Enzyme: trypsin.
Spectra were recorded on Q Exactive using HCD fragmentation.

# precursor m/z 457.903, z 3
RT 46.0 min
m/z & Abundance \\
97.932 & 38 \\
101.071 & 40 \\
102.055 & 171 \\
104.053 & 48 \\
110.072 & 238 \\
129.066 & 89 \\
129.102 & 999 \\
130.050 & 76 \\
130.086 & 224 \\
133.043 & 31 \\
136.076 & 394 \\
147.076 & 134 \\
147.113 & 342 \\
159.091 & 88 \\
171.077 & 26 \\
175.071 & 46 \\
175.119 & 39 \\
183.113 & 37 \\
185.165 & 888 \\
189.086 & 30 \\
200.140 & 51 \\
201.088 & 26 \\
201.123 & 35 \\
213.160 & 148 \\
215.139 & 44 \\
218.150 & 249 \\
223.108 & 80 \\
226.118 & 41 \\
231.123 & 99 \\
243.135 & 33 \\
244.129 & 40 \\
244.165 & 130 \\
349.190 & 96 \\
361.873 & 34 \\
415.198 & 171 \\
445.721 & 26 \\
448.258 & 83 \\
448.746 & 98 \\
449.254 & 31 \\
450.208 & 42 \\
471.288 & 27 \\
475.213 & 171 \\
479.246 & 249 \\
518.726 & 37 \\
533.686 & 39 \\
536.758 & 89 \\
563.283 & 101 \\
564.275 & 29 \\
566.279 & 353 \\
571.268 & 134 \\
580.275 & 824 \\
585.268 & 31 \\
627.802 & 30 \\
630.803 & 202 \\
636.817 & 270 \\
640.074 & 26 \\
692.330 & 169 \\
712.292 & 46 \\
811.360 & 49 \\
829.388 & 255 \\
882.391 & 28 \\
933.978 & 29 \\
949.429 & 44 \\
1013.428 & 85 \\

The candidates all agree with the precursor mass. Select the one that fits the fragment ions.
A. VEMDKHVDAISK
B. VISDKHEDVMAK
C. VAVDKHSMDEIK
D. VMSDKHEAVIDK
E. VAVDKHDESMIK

B, which is VISDKHEDVMAK.

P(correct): 0.99
Ions assigned: 102.055 (E immonium); 104.053 (M immonium); 110.072 (H immonium); 129.102 (y(1)-H2O); 130.086 (y(1)-NH3); 147.113 (y(1)); 185.165 (a(2)); 200.140 (y(2)-H2O); 201.123 (y(2)-NH3); 213.160 (b(2)); 218.150 (y(2)); 244.129 (internal-DK); 349.190 (y(3)); 415.198 (y(7)^2); 448.258 (y(4)); 479.246 (y(8)^2); 536.758 (y(9)^2); 563.283 (y(5)); 571.268 (y(10)-H2O^2); 580.275 (y(10)^2); 636.817 (y(11)^2); 692.330 (y(6)); 829.388 (y(7))